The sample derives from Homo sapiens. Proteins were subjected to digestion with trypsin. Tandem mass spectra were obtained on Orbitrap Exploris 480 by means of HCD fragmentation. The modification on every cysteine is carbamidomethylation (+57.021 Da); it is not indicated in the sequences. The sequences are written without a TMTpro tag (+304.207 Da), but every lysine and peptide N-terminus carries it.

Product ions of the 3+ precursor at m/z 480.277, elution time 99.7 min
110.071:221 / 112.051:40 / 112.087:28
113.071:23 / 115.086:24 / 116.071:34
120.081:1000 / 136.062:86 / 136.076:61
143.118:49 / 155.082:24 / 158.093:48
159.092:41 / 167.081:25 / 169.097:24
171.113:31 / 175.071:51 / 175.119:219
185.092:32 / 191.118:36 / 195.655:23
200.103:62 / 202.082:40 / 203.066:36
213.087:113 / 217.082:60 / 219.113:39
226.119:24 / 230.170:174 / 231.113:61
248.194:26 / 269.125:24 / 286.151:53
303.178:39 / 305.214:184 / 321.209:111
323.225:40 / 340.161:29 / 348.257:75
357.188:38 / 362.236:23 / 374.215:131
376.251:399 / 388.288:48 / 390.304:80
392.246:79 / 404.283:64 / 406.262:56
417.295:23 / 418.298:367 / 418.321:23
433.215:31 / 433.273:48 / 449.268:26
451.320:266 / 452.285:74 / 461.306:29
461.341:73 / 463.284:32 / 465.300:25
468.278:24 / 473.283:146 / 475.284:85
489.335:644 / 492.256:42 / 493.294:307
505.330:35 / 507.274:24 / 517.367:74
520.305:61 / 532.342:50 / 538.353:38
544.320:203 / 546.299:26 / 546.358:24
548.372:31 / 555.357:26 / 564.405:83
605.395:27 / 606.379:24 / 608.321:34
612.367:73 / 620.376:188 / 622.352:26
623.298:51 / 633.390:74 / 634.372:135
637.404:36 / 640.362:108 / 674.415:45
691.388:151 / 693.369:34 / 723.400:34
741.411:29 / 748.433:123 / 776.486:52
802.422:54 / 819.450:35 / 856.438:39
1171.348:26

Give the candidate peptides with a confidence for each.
{"ALMQFAVAQR": "99%"}

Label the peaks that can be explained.
ion	m/z
immonium F	120.081
b2	489.335
b1	376.251
y1	175.119
y5	544.320
b3	620.376
cleaved tag	305.214
y6	691.388
y4	473.283
y3	374.215
b4	748.433
a1	348.257
a2	461.341
internal AQ	200.103
y7-NH3	802.422
y2-NH3	286.151
internal AV-CO	143.118
y1-NH3	158.093
y2	303.178
internal FA	219.113
y3-NH3	357.188
internal FA-CO	191.118
y7	819.450
internal AV	171.113
immonium R-NH3	112.087

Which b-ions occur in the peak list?
b1, b2, b3 and b4.

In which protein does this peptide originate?
E3 ubiquitin-protein ligase UBR1 (UBR1, Q8IWV7), residues 1357 to 1366.